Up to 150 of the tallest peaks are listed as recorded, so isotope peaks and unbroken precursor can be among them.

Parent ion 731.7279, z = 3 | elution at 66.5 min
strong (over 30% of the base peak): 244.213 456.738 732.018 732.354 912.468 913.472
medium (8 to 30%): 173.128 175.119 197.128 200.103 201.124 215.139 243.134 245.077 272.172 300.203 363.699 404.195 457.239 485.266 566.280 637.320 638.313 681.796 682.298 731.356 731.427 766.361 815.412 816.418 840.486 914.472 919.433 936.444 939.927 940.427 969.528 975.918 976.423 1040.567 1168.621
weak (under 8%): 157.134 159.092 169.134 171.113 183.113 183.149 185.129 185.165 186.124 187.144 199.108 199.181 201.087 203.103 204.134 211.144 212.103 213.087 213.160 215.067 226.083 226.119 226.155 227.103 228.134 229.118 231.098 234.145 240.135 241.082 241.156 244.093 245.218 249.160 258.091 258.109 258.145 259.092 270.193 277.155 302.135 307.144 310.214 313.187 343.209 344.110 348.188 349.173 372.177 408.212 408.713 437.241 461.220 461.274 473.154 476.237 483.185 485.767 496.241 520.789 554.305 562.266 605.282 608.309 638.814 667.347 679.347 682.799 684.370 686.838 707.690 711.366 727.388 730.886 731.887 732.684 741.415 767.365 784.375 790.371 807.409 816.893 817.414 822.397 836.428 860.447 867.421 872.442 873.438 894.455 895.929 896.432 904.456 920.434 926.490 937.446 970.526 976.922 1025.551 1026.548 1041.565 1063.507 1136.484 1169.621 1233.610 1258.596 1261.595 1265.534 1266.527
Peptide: LEELKQVEAQLPPIEEAEK
Match confidence: 99%
Formula: C97H161N23O34
Monoisotopic mass: 2192.1576 Da
Share of listed intensity explained: 34%
Backbone bonds with an ion: 12 of 18
Source protein: Calponin homology domain protein, putative (EHI_199000, C4LWU6)
Location: 414-432
Protein's organism: Entamoeba histolytica
Neutral mass: 2192.162 Da
Order not fixed by the main ion series: L1-E2, K5-Q6, P13-I14, E16-K19
Peak labels: [(476.237, "y_4"), (605.282, "y_5"), (815.412, "y_7"), (408.212, "y_7++"), (912.468, "y_8"), (456.738, "y_8++"), (1025.551, "y_9"), (243.134, "b_2"), (372.177, "b_3"), (485.266, "b_4"), (741.415, "b_6"), (840.486, "b_7"), (969.528, "b_8"), (1040.567, "b_9"), (520.789, "b_9++"), (1168.621, "b_10"), (258.145, "y_2-H2O"), (894.455, "y_8-H2O"), (215.139, "a_2"), (313.187, "int AQL"), (437.241, "int PPIE"), (566.280, "int PPIEE"), (637.320, "int PPIEEA"), (408.713, "y_7++ isotope"), (457.239, "y_8++ isotope"), (816.418, "y_7 isotope"), (817.414, "y_7 2nd isotope"), (913.472, "y_8 isotope"), (914.472, "y_8 2nd isotope"), (970.526, "b_8 isotope"), (1026.548, "y_9 isotope"), (1041.565, "b_9 isotope"), (1169.621, "b_10 isotope")]

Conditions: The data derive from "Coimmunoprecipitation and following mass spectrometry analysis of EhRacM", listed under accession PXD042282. The sample material stems from Entamoeba histolytica HM-1:IMSS. Sample details: strain: HM-1:IMSS; material: trophozoites; genotype: HA-EhRacM overexpression; treatment: DSP crosslinking; medium: BIS medium; extract: anti-HA co-immunoprecipitation eluate. Digestion was done with trypsin. MS used: Orbitrap Fusion Lumos.